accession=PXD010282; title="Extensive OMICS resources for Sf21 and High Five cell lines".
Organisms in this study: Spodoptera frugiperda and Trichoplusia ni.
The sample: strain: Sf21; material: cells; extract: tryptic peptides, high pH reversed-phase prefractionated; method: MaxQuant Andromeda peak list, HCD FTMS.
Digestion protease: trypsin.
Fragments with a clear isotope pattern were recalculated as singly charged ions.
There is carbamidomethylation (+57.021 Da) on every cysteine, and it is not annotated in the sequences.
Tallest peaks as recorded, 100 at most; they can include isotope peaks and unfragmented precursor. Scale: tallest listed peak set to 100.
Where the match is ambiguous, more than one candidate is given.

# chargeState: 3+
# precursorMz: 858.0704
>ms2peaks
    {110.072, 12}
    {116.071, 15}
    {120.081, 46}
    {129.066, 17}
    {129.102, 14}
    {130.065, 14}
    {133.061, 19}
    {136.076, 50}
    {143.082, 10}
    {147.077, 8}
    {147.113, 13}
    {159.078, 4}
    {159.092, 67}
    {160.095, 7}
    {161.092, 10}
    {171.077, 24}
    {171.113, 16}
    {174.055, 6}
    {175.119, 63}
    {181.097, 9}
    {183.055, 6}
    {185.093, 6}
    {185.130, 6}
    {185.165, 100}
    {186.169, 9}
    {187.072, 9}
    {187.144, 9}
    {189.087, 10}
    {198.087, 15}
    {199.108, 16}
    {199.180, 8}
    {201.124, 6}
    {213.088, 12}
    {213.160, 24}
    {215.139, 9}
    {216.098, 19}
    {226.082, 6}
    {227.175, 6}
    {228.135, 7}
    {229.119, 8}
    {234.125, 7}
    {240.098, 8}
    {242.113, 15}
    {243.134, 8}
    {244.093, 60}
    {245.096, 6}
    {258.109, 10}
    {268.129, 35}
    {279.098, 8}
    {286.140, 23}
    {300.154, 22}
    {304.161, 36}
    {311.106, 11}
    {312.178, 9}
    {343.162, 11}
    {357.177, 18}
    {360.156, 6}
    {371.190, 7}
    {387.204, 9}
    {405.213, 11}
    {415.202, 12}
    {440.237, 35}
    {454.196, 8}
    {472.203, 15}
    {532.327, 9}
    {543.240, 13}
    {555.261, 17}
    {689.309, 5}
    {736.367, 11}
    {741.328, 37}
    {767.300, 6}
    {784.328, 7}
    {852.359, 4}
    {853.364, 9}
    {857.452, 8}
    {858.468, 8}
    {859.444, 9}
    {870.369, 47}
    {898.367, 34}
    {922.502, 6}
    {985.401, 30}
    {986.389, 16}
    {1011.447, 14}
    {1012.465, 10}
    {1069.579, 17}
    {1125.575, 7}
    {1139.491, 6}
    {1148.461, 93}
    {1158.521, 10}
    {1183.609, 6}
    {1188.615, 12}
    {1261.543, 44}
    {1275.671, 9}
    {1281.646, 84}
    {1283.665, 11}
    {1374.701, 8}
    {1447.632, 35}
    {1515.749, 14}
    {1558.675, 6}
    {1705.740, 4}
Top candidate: LVN(deam)QLDALEQWLYDEGEDQHR
Confidence in the match: 75%
Alternative assignments: LVNQLDALEQ(deam)WLYDEGEDQHR (20%); LVNQ(deam)LDALEQWLYDEGEDQHR (5%)
These differ only in where the modification sits.
Neutral mass: 2571.189 Da
Marked peaks (first sequence):
185.165: a2
1148.461: y9
159.092: immonium W
175.119: y1
136.076: immonium Y
870.369: y7
1261.543: y10
741.328: y6
1447.632: y11
440.237: y3
985.401: y8
213.160: b2
300.154: internal LDA
357.177: internal N(deam)QL
555.261: y4
472.203: internal N(deam)QLD
110.072: immonium H
343.162: internal VN(deam)Q
186.169: a2 M+1
312.178: y2
160.095: immonium W M+1
371.190: internal LEQ
1125.575: b10
852.359: y7-H2O